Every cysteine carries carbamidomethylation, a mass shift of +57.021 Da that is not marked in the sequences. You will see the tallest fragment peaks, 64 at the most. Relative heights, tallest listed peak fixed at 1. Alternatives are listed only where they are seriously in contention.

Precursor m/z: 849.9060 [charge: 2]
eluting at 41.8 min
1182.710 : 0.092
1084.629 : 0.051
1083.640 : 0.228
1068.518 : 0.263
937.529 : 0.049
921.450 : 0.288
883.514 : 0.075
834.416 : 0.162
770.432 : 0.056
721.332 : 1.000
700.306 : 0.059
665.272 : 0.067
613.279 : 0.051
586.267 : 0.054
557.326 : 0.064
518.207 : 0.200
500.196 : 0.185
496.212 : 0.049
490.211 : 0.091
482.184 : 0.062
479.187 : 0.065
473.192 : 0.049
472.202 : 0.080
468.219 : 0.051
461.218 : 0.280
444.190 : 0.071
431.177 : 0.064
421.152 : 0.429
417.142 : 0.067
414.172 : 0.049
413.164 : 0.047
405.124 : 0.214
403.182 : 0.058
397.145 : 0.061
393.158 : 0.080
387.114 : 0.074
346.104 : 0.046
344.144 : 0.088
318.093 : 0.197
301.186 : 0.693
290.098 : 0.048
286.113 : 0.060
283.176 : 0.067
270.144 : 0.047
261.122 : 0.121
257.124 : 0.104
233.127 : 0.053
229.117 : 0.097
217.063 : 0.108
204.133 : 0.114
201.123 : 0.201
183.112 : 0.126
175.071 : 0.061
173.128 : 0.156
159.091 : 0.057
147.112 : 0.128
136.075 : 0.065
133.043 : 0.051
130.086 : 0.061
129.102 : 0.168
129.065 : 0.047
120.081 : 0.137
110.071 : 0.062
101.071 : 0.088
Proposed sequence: ISSDDLFSLPYCPGK (firm, 99%)
Modified residues: only the fixed ones; Share of listed intensity explained: 74%; Backbone bonds with an ion: 11 of 14; Source protein: Thioredoxin reductase 1, cytoplasmic (TXNRD1, Q16881); Protein's organism: Homo sapiens; Measured neutral mass: 1697.797 Da
Labelled peaks: 147.112 y1, 204.133 y2, 301.186 y3, 461.218 y4, 721.332 y6, 834.416 y7, 921.450 y8, 1068.518 y9, 201.123 b2, 403.182 b4, 518.207 b5, 129.102 y1-H2O, 130.086 y1-NH3, 283.176 y3-H2O, 444.190 y4-NH3, 183.112 b2-H2O, 270.144 b3-H2O, 500.196 b5-H2O, 613.279 b6-H2O, 173.128 a2, 490.211 a5, 175.071 int(SS), 229.117 int(DL), 233.127 int(PY-CO), 261.122 int(PY), 290.098 int(SSD), 318.093 int(SDD), 344.144 int(DDL), 405.124 int(SSDD), 421.152 int(PYC), 431.177 int(SDDL), 120.081 Imm-F, 133.043 Imm-C(cam), 136.075 Imm-Y

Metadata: Source organism: Homo sapiens. Experimental condition: run type: fraction series; strain: MHCC97H; material: cells; health: hepatocellular carcinoma; method: Q Exactive, data-dependent LC-MS/MS. Fragmented by HCD.